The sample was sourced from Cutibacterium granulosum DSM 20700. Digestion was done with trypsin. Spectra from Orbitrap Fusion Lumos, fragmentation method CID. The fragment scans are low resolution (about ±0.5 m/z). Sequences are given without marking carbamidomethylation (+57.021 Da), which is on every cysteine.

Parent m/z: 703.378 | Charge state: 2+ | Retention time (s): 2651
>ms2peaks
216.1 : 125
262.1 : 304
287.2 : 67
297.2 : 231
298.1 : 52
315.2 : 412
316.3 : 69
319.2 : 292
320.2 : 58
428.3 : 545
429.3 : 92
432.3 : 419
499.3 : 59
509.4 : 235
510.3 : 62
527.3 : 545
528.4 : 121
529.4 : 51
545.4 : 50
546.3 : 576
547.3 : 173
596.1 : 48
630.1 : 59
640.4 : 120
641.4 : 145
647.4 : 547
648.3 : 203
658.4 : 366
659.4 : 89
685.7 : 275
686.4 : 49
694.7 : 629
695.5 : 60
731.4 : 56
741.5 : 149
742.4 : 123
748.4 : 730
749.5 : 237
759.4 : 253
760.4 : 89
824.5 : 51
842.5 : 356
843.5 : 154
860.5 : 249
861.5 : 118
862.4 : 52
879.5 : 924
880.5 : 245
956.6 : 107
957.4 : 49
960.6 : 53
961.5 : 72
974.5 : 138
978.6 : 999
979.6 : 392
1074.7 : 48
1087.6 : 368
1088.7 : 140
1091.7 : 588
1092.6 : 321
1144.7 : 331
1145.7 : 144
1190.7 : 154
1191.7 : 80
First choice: NTVIVMTTNLGSR [0.99]
Calculated mass: 1404.7395 Da; Bonds covered: 10 of 12; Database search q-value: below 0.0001; Stretches of unproven order: N1-T2, S12-R13
Identified fragments: 216.1 is b2; 262.1 is y2; 287.2 is a3; 297.2 is b3-H2O; 315.2 is b3; 319.2 is y3; 428.3 is b4; 429.3 is b4+i; 432.3 is y4; 499.3 is a5; 509.4 is b5-H2O; 527.3 is b5; 528.4 is b5+i; 546.3 is y5; 547.3 is y5+i; 596.1 is y11²⁺; 640.4 is b6-H2O; 641.4 is b6-NH3; 647.4 is y6; 648.3 is y6+i; 658.4 is b6; 659.4 is b6+i; 694.7 is precursor-H2O²⁺; 741.5 is b7-H2O; 748.4 is y7; 749.5 is y7+i; 759.4 is b7; 760.4 is b7+i; 842.5 is b8-H2O; 860.5 is b8; 879.5 is y8; 880.5 is y8+i; 956.6 is b9-H2O; 960.6 is y9-H2O; 961.5 is y9-NH3; 974.5 is b9; 978.6 is y9; 979.6 is y9+i; 1074.7 is y10-NH3; 1087.6 is b10; 1088.7 is b10+i; 1091.7 is y10; 1092.6 is y10+i; 1144.7 is b11; 1145.7 is b11+i; 1190.7 is y11; 1191.7 is y11+i